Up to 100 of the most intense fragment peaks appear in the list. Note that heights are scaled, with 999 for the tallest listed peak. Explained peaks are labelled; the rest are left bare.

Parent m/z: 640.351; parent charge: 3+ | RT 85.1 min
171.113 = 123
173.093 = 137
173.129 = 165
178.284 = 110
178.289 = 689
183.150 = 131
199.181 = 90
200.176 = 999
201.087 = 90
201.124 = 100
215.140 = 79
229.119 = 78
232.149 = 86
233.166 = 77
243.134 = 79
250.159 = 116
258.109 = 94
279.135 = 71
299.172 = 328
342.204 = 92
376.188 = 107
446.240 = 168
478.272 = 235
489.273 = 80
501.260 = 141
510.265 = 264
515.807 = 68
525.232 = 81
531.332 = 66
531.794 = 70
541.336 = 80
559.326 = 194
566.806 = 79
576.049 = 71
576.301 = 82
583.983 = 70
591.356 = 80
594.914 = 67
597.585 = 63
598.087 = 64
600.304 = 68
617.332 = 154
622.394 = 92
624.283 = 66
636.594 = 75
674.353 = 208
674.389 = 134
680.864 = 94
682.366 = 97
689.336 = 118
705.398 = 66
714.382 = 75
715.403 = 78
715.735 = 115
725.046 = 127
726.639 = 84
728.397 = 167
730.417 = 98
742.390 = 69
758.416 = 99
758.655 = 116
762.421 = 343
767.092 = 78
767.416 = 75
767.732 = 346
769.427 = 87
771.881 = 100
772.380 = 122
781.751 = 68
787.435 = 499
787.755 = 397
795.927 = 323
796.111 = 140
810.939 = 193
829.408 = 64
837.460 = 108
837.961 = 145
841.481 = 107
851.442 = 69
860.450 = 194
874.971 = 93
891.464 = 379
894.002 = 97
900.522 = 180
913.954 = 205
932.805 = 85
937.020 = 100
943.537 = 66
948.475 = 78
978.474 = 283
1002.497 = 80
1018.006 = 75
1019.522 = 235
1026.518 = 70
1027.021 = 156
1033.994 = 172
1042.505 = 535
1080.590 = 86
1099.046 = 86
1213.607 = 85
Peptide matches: none found

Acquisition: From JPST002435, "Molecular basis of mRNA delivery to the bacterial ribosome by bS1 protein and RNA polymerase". Taxonomy: Escherichia coli. The sample: fraction: peptide SEC fraction 7. Enzymatic digestion was performed using trypsin. These are HCD spectra acquired on Orbitrap Fusion Lumos.